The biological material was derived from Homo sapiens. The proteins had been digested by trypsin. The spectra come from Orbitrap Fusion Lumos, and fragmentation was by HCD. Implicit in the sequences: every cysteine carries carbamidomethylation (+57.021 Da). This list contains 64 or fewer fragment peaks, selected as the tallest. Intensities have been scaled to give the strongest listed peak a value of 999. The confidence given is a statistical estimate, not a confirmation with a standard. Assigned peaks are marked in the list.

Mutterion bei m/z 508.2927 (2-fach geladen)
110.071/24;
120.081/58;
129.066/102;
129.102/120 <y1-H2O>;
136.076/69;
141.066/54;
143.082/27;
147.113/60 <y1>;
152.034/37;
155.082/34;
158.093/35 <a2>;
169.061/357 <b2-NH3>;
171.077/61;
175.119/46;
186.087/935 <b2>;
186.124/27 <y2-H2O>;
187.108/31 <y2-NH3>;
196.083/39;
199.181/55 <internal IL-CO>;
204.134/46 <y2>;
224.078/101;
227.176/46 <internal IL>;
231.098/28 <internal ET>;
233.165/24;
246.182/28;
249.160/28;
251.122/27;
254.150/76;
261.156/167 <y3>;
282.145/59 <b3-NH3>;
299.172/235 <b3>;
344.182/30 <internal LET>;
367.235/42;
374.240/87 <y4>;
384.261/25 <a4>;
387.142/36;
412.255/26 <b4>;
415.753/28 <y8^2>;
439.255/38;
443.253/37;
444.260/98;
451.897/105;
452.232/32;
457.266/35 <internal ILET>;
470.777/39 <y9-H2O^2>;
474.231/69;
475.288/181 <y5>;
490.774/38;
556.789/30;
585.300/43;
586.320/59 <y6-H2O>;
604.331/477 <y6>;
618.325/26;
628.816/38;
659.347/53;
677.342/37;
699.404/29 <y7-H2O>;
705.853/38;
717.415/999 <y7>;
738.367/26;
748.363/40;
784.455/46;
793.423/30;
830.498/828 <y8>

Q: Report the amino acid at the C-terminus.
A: K (lysine).

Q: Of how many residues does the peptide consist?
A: 10 amino acid residues.

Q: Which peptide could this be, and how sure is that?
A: GQILETIGGK
Conf.: 99%

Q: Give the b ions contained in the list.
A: b2, b3 and b4.